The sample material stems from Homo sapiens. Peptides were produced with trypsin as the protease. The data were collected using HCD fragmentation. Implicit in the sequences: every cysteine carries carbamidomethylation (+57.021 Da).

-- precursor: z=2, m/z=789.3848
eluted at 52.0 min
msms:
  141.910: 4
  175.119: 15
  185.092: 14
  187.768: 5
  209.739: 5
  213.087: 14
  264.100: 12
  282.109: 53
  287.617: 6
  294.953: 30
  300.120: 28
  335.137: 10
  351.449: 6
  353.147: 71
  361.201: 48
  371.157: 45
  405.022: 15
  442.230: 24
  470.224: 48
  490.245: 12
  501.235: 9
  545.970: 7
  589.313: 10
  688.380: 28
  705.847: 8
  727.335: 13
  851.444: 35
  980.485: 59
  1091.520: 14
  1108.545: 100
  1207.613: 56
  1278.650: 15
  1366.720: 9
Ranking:
1. DPSAVQEYVVEWR (99%)
Mass error: +1.8 ppm
Explained intensity: 85%
Precursor neutral mass: 1576.755 Da
Residues whose order the peaks leave open: D1-P2
Identified fragments: y_1 = 175.119, y_2 = 361.201, y_3 = 490.245, y_4 = 589.313, y_5 = 688.380, y_6 = 851.444, y_7 = 980.485, y_8 = 1108.545, y_9 = 1207.613, y_10 = 1278.650, b_2 = 213.087, b_3 = 300.120, b_4 = 371.157, b_5 = 470.224, b_7 = 727.335, y_8-NH3 = 1091.520, b_3-H2O = 282.109, b_4-H2O = 353.147, a_2 = 185.092, a_5 = 442.230